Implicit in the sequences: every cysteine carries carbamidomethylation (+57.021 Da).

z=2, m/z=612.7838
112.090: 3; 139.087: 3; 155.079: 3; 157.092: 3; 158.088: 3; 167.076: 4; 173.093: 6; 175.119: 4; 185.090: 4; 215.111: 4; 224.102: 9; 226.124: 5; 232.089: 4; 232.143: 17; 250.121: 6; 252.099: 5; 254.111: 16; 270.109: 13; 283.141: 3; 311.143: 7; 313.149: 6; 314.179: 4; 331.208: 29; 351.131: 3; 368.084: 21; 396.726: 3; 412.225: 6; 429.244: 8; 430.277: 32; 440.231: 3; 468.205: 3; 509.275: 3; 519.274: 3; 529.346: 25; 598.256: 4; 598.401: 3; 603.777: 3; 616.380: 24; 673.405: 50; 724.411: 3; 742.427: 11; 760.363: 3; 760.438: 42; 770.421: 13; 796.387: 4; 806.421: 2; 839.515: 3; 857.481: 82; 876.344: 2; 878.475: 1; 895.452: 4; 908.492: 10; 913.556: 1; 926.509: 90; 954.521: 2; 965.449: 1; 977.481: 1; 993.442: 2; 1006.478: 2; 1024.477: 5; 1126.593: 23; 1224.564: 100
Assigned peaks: 175.119 y_1 +R, 232.143 y_2 +G, 331.208 y_3 +V, 430.277 y_4 +V, 529.346 y_5 +V, 616.380 y_6 +S, 673.405 y_7 +G, 760.438 y_8 +S, 857.481 y_9 +P, 429.244 y_9^2, 1024.477 y_10 +S(ph), 368.084 b_3 +AES(ph), 993.442 b_10, 215.111 y_2-NH3, 314.179 y_3-NH3, 742.427 y_8-H2O, 926.509 y_10-H3PO4, 1006.478 y_10-H2O, 270.109 b_3-H3PO4, 598.256 b_7-H3PO4, 796.387 b_9-H3PO4, 876.344 b_9-H2O, 895.452 b_10-H3PO4, 173.093 a_2, 603.777 prec-H2O^2, 1224.564 prec, 185.090 int PS
Likeliest peptide: AES(ph)PSGSVVVGR (99%)
Mods: phosphorylation on S3; Chemical formula: C47H82N15O21P; Monoisotopic mass: 1223.5547 Da; Explained intensity: 78%; Backbone bonds with an ion: 10 of 11; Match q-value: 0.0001; Observed mass: 1223.553 Da; Residues whose order the peaks leave open: A1-E2

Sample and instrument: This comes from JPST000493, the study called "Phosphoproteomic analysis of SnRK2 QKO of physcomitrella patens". The sample: organism: Physcomitrella patens. Digested with trypsin. The measurements were made on TripleTOF 5600.